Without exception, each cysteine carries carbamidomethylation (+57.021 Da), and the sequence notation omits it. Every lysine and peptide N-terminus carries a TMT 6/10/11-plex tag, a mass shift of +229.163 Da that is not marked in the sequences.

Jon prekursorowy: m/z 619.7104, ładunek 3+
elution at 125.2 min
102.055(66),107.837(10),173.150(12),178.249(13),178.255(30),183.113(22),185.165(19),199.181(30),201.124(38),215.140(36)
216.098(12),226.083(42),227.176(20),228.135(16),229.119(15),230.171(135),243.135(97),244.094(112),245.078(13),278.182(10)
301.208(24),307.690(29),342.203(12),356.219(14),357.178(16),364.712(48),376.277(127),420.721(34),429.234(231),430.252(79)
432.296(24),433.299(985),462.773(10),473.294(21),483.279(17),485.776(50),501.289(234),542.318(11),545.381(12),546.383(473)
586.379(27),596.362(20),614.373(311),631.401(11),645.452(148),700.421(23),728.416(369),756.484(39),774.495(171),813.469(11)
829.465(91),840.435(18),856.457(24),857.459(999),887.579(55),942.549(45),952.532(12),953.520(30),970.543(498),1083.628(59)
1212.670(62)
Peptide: AEALNELIQ[+0.9840]VLGK
Est. probability: 0.99
Also possible: none found
Modifications: deamidation on Q9
Elemental formula: C78[13C]8H147N17[15N]2O25
Calculated mass: 1856.1025 Da
Error: +3.7 ppm
Bond coverage: 12 of 12
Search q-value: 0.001
Residues the ladder does not order: none
Peaks accounted for: 102.055 immonium E; 199.181 int(LI-CO); 201.124 int(Q[+0.9840]V-CO); 215.140 int(EL-CO); 216.098 int(NE-CO); 226.083 int(NE-H2O); 227.176 int(LI); 228.135 int(LN); 229.119 int(Q[+0.9840]V); 230.171 intact tag; 243.135 int(EL); 244.094 int(NE); 301.208 b1; 342.203 int(IQ[+0.9840]V); 356.219 int(ELI); 357.178 int(LNE); 376.277 y1; 430.252 b2; 433.299 y2; 473.294 a3; 483.279 b3-H2O; 501.289 b3; 546.383 y3; 586.379 a4; 596.362 b4-H2O; 614.373 b4; 645.452 y4; 700.421 a5; 728.416 b5; 774.495 y5; 829.465 a6; 840.435 b6-NH3; 857.459 b6; 887.579 y6; 942.549 a7; 952.532 b7-H2O; 953.520 b7-NH3; 970.543 b7; 1083.628 b8; 1212.670 b9

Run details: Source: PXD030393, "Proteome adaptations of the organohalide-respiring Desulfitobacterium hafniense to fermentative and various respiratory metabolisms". Sample organism: Desulfitobacterium hafniense DCB-2. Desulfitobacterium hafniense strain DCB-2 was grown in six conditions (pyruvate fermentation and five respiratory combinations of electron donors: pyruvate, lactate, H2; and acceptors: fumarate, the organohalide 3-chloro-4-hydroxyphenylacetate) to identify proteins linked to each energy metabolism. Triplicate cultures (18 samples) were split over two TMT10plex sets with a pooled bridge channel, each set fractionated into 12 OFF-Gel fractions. Experimental condition: strain: DCB-2; material: cells; extract: OFF-Gel peptide fraction; fraction: 01. The peptides result from digestion with trypsin. The mass spectrometer used was Orbitrap Fusion Lumos, with HCD as the fragmentation method.